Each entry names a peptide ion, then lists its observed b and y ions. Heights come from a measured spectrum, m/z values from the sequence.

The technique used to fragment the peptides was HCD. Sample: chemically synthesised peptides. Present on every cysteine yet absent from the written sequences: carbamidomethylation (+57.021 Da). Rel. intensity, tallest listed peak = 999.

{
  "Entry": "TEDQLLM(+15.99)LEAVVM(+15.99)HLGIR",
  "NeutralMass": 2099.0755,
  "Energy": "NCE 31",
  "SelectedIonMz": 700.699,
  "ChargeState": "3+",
  "x": [175.119,231.098,345.224,346.124,474.183,570.813,627.355,700.873,742.403,757.415,813.957,841.471,935.500,1140.619,1253.703],
  "i": [201,431,140,160,167,176,152,999,310,663,339,185,552,239,181],
  "label": ["y1","b2","y3","b3","b4","y10²⁺","y11²⁺","y12²⁺","y6","y13²⁺","y14²⁺","y7","y16²⁺","y10","y11"]
}

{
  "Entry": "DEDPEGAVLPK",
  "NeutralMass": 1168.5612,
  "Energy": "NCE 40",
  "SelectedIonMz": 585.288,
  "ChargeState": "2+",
  "x": [147.113,244.166,245.077,357.213,357.250,360.104,405.740,456.318,527.355,584.377,713.419,714.258,810.472,813.326,925.499],
  "i": [169,999,609,263,200,114,234,53,25,233,157,23,251,8,38],
  "label": ["y1","y2","b2","y7²⁺","y3","b3","y8²⁺","y4","y5","y6","y7","b7","y8","b8","y9"]
}

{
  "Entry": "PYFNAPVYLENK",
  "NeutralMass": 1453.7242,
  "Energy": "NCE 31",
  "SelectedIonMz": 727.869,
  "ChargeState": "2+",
  "x": [147.113,261.123,261.156,390.198,408.192,503.282,522.235,593.272,666.346,789.393,862.467,933.504,1047.547,1194.615,1357.679],
  "i": [444,806,272,132,189,232,163,312,318,94,999,270,329,588,146],
  "label": ["y1","b2","y2","y3","b3","y4","b4","b5","y5","b7","y7","y8","y9","y10","y11"]
}

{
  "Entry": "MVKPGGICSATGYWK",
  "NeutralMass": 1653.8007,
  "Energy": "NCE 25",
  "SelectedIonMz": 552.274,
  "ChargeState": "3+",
  "x": [147.113,231.116,285.657,327.666,333.192,342.199,359.211,363.184,406.701,422.214,465.730,486.716,496.255,501.249,543.258,551.773,553.277,570.307,648.806,654.325,683.391,712.853,725.362,762.387,812.394,843.422,930.454,972.424,1001.491,1199.551,1296.604],
  "i": [95,197,17,44,127,58,24,13,19,118,37,303,42,10,7,339,225,164,374,432,286,999,259,514,576,46,17,240,19,17,48],
  "label": ["y1","b2","b6²⁺","y5²⁺","y2","b7²⁺","b3","y6²⁺","y7²⁺","b8²⁺","b9²⁺","y8²⁺","y3","b10²⁺","y9²⁺","b11²⁺","y4","b6","y12²⁺","y5","b7","y13²⁺","y6","y14²⁺","y7","b8","b9","y8","b10","y11","y12"]
}